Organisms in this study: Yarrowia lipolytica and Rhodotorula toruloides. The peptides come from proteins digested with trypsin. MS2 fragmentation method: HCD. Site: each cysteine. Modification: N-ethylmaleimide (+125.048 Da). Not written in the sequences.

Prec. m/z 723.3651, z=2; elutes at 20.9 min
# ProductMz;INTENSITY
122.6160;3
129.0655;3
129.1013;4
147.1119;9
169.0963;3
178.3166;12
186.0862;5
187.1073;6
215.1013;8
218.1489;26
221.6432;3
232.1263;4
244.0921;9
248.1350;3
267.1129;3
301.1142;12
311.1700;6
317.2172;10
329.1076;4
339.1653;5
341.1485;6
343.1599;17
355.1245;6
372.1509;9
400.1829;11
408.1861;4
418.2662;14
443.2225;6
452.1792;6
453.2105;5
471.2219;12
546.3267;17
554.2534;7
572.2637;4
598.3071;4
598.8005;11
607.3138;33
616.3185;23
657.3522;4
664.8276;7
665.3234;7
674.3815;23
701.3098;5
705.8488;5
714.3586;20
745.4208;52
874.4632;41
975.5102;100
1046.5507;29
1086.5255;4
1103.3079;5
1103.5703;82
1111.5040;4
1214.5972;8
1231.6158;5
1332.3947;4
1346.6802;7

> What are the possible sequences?
VDQGATEAQQTVAK [99%]

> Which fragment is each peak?
  129.07 int(GA)
  129.10 y1-H2O
  147.11 y1
  186.09 int(QG)
  187.11 a2
  215.10 b2
  218.15 y2
  244.09 int(DQ)
  301.11 int(DQG)
  317.22 y3
  343.16 b3
  372.15 int(DQGA)
  400.18 b4
  418.27 y4
  443.22 a5
  453.21 b5-H2O
  471.22 b5
  546.33 y5
  554.25 b6-H2O
  572.26 b6
  607.31 y12-H2O++
  616.32 y12++
  657.35 y6-NH3
  664.83 y13-H2O++
  665.32 y13-NH3++
  674.38 y6
  701.31 b7
  714.36 prec-H2O++
  745.42 y7
  874.46 y8
  975.51 y9
  1046.55 y10
  1086.53 y11-NH3
  1103.57 y11
  1111.50 b11-H2O
  1214.60 y12-NH3
  1231.62 y12
  1346.68 y13

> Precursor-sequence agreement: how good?
Error -0.1 ppm vs. calculated m/z 723.3652.

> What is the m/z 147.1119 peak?
The identity of the m/z 147.1119 peak is y1: the last residue (K), charge 1+.

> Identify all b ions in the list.
b2, b3, b4, b5, b6 and b7.

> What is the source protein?
BY PROTMAP: gi|342320670|gb|EGU12609.1| Proteophosphoglycan ppg4 [Rhodotorula glutinis ATCC 204091] (FGENESH: predicted gene_1.681, A0A0K3C8L8, Rhodotorula toruloides), residues 853 to 866 (not unique: other genes encoding it, 1).